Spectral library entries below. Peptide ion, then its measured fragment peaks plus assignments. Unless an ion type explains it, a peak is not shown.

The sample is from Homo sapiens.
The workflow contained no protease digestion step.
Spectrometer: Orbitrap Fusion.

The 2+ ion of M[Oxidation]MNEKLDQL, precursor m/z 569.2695
101.070 <43>[immonium Q]  132.102 <58>[y1]  215.085 <43>[b2-CH4SO]  242.150 <80>[y2-H2O]  243.134 <100>[y2-NH3]  279.083 <84>[b2]  372.189 <26>[int. NEK]  393.127 <40>[b3]
485.272 <87>[int. NEKL]  486.257 <32>[int. EKLD]  522.168 <75>[b4]  616.368 <64>[y5]  745.408 <25>[y6]  763.346 <63>[b6]  814.378 <64>[b7-CH4SO]  859.455 <77>[y7]
878.378 <87>[b7]  990.497 <33>[y8]
Probability correct: 90%
Runners-up: MM[Oxidation]NEKLDQL: 10%

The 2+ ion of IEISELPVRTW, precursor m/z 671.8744
102.054 <3>[immonium E]  197.129 <2>[int. PV]  199.072 <2>[int. SE-H2O]  201.124 <3>[int. IS]  215.139 <32>[a2]  217.082 <7>[int. SE]  243.134 <46>[b2]  312.156 <11>[int. EIS-H2O]
330.166 <11>[int. EIS]  353.230 <3>[int. PVR]  356.219 <6>[b3]  425.241 <2>[b4-H2O]  443.252 <3>[b4]  445.220 <3>[y3-NH3]  459.208 <5>[int. EISE]  462.247 <4>[y3]
554.283 <3>[b5-H2O]  572.292 <3>[b5]  640.359 <2>[y5-H2O]  641.340 <6>[y5-NH3]  658.368 <100>[y5]  771.452 <44>[y6]  882.486 <3>[y7-H2O]  900.495 <27>[y7]
969.513 <4>[y8-H2O]  987.527 <88>[y8]  1082.601 <3>[y9-H2O]  1100.610 <60>[y9]  1211.644 <3>[y10-H2O]  1229.655 <14>[y10]
Probability correct: 99%

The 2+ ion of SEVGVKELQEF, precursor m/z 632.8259
102.055 <15>[immonium E]  120.081 <48>[immonium F]  166.086 <59>[y1]  189.087 <74>[a2]  217.082 <100>[b2]  229.118 <9>[int. EV]  277.118 <62>[y2-H2O]  355.161 <10>[b4-H2O]
371.192 <9>[int. ELQ]  373.172 <20>[b4]  405.177 <8>[y3-H2O]  414.236 <12>[int. GVKE]  472.242 <12>[b5]  499.289 <13>[int. KELQ]  711.370 <10>[b7-H2O]  729.380 <31>[b7]
793.412 <22>[y6]  842.464 <26>[b8]  949.501 <25>[y8]  970.518 <15>[b9]
Probability correct: 99%

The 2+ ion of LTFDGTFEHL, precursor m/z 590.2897
110.071 <39>[immonium H]  120.081 <100>[immonium F]  187.144 <40>[a2]  215.139 <34>[b2]  269.161 <64>[y2]  380.193 <17>[y3-H2O]  398.204 <14>[y3]  703.342 <38>[y6]
818.371 <45>[y7]  965.437 <50>[y8]  1066.485 <15>[y9]
Probability correct: 99%

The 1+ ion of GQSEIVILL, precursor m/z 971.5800
186.088 <24>[b2]  245.186 <17>[y2]  384.154 <39>[b4-H2O]  402.164 <86>[b4]  487.255 <36>[a5]  497.238 <69>[b5-H2O]  515.251 <100>[b5]  614.315 <50>[b6]
Probability correct: 98%